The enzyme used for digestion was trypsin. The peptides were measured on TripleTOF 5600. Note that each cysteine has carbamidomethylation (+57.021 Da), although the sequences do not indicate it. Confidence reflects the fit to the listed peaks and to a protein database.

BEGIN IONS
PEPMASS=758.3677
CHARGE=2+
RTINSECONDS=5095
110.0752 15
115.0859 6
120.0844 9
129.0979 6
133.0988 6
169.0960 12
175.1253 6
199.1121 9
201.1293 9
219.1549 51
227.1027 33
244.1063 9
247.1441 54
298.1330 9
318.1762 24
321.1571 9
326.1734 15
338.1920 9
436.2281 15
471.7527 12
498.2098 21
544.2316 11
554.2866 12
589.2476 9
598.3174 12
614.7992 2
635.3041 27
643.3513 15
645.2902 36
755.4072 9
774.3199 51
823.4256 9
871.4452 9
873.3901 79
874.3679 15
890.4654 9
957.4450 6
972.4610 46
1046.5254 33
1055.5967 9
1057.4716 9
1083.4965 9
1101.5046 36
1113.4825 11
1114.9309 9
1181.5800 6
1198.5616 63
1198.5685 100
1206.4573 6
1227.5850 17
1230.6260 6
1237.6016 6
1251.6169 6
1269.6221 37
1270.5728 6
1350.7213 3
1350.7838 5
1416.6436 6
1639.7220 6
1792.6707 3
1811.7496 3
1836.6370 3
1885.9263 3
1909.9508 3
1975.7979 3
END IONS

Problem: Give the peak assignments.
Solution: y_3 +CYR 498.2098 | y_4 +F 645.2902 | y_5 +E 774.3199 | y_6 +V 873.3901 | y_7 +V 972.4610 | y_8 +E 1101.5046 | y_9 +P 1198.5616 | y_10^2 +A 635.3041 | y_11 +F 1416.6436 | b_2 +VF 247.1441 | b_3 +A 318.1762 | b_6 +PEV 643.3513 | b_8 +VE 871.4452 | y_2-NH3 321.1571 | y_8-H2O 1083.4965 | int AP 169.0960 | int PE 227.1027 | int PEV 326.1734

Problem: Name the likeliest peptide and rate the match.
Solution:
1. VFAPEVVEFCYR 99%

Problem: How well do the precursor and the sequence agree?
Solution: From the calculated m/z, 758.3687, an error of -1.3 ppm follows.